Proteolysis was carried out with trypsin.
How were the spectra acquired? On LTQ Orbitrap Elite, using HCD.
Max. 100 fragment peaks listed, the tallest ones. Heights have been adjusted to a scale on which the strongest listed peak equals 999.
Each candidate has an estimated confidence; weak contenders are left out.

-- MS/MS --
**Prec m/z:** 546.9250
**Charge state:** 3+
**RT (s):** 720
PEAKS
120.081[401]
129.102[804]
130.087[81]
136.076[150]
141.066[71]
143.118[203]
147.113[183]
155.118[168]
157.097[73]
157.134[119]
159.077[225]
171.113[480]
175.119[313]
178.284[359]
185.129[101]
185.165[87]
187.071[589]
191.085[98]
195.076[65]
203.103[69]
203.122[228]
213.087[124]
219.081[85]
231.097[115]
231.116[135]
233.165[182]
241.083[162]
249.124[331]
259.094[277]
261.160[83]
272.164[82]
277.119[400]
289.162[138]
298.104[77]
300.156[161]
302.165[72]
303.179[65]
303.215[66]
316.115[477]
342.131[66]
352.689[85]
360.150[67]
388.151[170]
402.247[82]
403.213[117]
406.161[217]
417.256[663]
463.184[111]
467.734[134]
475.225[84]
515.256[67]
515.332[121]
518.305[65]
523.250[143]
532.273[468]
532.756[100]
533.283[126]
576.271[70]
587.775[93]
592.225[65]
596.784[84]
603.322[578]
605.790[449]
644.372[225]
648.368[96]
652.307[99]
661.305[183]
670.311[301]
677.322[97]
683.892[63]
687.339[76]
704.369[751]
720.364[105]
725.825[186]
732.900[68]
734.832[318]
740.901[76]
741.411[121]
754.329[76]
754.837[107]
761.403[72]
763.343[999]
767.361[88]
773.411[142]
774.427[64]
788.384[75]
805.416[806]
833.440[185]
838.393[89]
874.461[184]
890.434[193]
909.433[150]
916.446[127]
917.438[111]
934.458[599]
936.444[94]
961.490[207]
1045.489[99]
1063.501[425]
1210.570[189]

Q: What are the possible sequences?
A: LGEEFEETTADNRK (99%)

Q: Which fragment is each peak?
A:
Imm-F: 120.081
y1-H2O: 129.102
y1-NH3: 130.087
a2: 143.118
y1: 147.113
int GE-CO: 159.077
b2: 171.113
int GE: 187.071
int TT: 203.103
int ET-H2O: 213.087
int ET: 231.097
int EE-H2O: 241.083
int EF-CO: 249.124
int EE: 259.094
a3: 272.164
int EF: 277.119
int GEE-H2O: 298.104
b3: 300.156
y5^2: 302.165
y2: 303.215
int GEE: 316.115
y6^2: 352.689
int EEF-H2O: 388.151
y7^2: 403.213
int EEF: 406.161
y3: 417.256
int GEEF: 463.184
y8^2: 467.734
y4-NH3: 515.256
y9-H2O^2: 523.250
b5: 576.271
y10-H2O^2: 596.784
y5: 603.322
y10^2: 605.790
y11-H2O^2: 661.305
y11^2: 670.311
y6-NH3: 687.339
y6: 704.369
y12-H2O^2: 725.825
y12^2: 734.832
y13-NH3^2: 754.837
y13^2: 763.343
y7-NH3: 788.384
y7: 805.416
y8-H2O: 916.446
y8-NH3: 917.438
y8: 934.458
y9-H2O: 1045.489
y9: 1063.501
y10: 1210.570

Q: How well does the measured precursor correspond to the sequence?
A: The mass error is -0.1 ppm, as the calculated m/z is 546.9250.